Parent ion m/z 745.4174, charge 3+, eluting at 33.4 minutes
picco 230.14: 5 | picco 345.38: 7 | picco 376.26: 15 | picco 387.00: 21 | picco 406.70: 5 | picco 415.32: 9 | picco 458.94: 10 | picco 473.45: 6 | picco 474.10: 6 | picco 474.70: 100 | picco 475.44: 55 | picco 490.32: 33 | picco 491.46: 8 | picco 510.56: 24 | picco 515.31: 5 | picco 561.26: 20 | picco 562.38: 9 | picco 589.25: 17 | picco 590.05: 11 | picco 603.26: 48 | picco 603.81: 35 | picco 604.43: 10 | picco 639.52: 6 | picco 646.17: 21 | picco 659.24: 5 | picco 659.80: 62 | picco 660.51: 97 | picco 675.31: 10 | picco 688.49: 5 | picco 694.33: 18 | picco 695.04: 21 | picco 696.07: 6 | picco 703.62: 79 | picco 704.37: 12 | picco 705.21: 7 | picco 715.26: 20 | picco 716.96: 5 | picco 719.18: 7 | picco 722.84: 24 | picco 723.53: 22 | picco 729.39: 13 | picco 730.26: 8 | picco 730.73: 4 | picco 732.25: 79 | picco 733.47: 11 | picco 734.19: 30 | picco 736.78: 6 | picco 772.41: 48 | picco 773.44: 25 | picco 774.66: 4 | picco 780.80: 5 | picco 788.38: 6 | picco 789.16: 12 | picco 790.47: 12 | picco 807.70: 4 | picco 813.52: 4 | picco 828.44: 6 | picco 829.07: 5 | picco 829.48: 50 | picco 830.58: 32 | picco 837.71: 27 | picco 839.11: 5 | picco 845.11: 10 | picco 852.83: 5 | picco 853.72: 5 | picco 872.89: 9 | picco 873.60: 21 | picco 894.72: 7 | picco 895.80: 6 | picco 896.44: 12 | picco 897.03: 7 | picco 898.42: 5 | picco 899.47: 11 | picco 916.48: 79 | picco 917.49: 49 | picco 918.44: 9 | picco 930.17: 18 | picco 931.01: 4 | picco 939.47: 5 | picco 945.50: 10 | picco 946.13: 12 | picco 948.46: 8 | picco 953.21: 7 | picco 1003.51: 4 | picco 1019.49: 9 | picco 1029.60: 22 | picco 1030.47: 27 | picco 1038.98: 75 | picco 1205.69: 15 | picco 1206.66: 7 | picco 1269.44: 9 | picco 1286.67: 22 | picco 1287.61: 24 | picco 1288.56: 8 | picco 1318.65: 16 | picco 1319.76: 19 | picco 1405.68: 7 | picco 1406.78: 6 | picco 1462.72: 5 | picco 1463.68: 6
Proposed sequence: (+229.16)-DK(+229.16)MDAWLSGPNANK(+229.16)
Estimated confidence: 99%
Calculated mass: 2233.2134 Da | Mass error: +7.6 ppm | Explained intensity: 57% | Source protein: D-galactose/methyl-galactoside binding periplasmic protein MglB (mglB, P0AEE5) | Protein positions: 213-226 | Species: Escherichia coli
Annotation:
m/z 474.70: b4^2
m/z 732.25: b9^2
m/z 703.62: b8^2
m/z 916.48: y7
m/z 659.80: b7^2
m/z 829.48: y6
m/z 917.49: y7+i
m/z 603.26: b6^2
m/z 772.41: y5
m/z 490.32: y2
m/z 830.58: y6+i
m/z 837.71: b11^2
m/z 773.44: y5+i
m/z 510.56: b5^2
m/z 722.84: b9-H2O^2
m/z 1286.67: y10
m/z 1029.60: y8
m/z 387.00: y5^2
m/z 561.26: y3
m/z 694.33: b8-H2O^2
m/z 930.17: b13^2
m/z 1318.65: b7
m/z 376.26: y1
m/z 1205.69: b6
m/z 899.47: y7-NH3
m/z 458.94: y7^2
m/z 945.50: y13^2
m/z 675.31: y4
m/z 872.89: b12^2
m/z 1019.49: b5
m/z 415.32: y6^2
m/z 562.38: y3+i
m/z 948.46: b4
m/z 491.46: y2+i
m/z 1206.66: b6+i
m/z 1405.68: b8
m/z 1406.78: b8+i
m/z 828.44: b11-H2O^2
m/z 1463.68: b9+i
m/z 515.31: y8^2
m/z 1462.72: b9

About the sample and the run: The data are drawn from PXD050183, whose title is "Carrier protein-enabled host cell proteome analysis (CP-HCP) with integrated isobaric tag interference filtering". The material is from Escherichia coli. Experimental condition: strain: DH5-alpha; material: cell lysate digest; medium: LB broth. Digestion: trypsin. The measurements used Orbitrap Fusion as the mass spectrometer and CID for fragmentation. Fragment m/z values are accurate only to about 0.5.